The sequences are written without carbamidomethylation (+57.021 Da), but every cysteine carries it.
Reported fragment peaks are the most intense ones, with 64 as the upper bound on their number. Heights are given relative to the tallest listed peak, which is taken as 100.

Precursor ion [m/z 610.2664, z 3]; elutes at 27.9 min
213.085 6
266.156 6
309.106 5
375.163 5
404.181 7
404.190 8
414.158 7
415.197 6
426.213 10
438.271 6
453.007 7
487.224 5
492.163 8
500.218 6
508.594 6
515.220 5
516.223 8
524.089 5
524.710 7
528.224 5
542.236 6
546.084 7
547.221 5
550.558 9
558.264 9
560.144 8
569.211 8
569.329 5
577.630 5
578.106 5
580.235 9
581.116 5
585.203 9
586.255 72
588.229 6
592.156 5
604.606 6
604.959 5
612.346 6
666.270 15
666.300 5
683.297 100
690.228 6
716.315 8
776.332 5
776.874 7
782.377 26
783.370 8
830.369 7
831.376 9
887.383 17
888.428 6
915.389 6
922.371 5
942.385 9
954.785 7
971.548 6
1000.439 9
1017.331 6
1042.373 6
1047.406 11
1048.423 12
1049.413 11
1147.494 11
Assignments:
426.213: y3 +NHR
683.297: y5 +PC
830.369: y6 +F
887.383: y7 +G
1047.406: y8 +C
515.220: b4
586.255: b5 +A
782.377: b7 +PV
942.385: b8 +C
569.211: y4-NH3
666.270: y5-NH3
487.224: a4
558.264: a5
404.190: internal QFQ
Possible sequences:
1) (-17.03)-QQFQAPVCGFPCNHR (99%)
Matched intensity: 47%
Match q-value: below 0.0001
Residues whose order the peaks leave open: Q1-Q4, P6-V7, P11-C12, N13-R15

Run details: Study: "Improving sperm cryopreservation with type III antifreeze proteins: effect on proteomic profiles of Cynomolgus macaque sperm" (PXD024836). Experimental condition: organism: Macaca fascicularis; material: sperm. Proteolysis was carried out with trypsin. Analysis was carried out on timsTOF Pro.